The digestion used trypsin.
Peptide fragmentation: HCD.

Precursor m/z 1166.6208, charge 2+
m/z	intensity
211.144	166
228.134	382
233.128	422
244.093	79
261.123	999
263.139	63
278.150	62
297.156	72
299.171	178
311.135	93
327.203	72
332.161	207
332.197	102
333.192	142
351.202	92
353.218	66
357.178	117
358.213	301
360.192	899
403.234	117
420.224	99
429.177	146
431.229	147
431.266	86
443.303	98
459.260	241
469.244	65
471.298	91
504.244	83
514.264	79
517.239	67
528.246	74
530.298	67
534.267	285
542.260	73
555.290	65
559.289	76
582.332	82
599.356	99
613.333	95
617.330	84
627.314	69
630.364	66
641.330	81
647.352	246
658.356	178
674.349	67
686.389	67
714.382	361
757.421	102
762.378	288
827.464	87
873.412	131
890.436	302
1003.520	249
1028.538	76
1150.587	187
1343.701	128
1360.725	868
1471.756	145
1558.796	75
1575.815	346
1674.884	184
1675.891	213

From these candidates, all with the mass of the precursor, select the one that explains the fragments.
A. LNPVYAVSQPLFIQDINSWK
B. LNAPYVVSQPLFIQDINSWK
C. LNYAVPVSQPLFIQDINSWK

B, namely LNAPYVVSQPLFIQDINSWK. Looking at matched b and y ions, we get 14 for A, 16 for B and 14 for C.

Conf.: 99%
Interpreted peaks:
m/z 261.12: internal PY
m/z 360.19: internal PYV
m/z 1360.73: y11
m/z 233.13: internal PY-CO
m/z 228.13: b2
m/z 714.38: internal PLFIQD
m/z 1575.82: y13
m/z 890.44: y7
m/z 358.21: internal PLF
m/z 762.38: y6
m/z 534.27: y4
m/z 1003.52: y8
m/z 647.35: y5
m/z 459.26: internal PYVV
m/z 1675.89: y14 M+1
m/z 332.16: internal APY
m/z 1150.59: y9
m/z 1674.88: y14
m/z 299.17: b3
m/z 658.36: b6
m/z 211.14: internal PL
m/z 431.23: internal APYV
m/z 1471.76: y12-NH3
m/z 333.19: y2
m/z 873.41: y7-NH3
m/z 1343.70: y11-NH3
m/z 357.18: internal IQD
m/z 757.42: b7
m/z 599.36: internal PLFIQ
m/z 420.22: y3
m/z 471.30: internal PLFI
m/z 504.24: internal FIQD
m/z 641.33: b6-NH3
m/z 244.09: internal QD
m/z 559.29: b5
m/z 1558.80: y13-NH3
m/z 542.26: b5-NH3
m/z 517.24: y4-NH3
m/z 674.35: internal PYVVSQ
m/z 630.36: a6
m/z 263.14: internal YV